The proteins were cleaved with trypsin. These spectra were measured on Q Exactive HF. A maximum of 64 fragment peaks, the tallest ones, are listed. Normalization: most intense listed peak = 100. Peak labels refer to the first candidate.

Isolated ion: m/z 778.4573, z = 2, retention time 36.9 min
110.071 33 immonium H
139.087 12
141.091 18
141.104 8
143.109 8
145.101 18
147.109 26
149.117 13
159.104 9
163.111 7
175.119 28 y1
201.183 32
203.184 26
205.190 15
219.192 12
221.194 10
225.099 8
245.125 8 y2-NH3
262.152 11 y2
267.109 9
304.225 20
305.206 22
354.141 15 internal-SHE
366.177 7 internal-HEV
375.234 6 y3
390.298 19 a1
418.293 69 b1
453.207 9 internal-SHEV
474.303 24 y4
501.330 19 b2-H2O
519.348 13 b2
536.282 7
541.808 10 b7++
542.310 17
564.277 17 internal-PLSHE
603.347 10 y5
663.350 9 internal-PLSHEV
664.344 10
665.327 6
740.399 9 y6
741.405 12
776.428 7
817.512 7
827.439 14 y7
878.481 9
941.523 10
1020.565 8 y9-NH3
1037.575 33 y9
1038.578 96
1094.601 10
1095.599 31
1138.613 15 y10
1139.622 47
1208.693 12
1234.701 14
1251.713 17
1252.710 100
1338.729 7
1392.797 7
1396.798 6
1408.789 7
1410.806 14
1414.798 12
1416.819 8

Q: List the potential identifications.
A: (itraq8)-LTPLSHEVISR
Posterior probability: 99%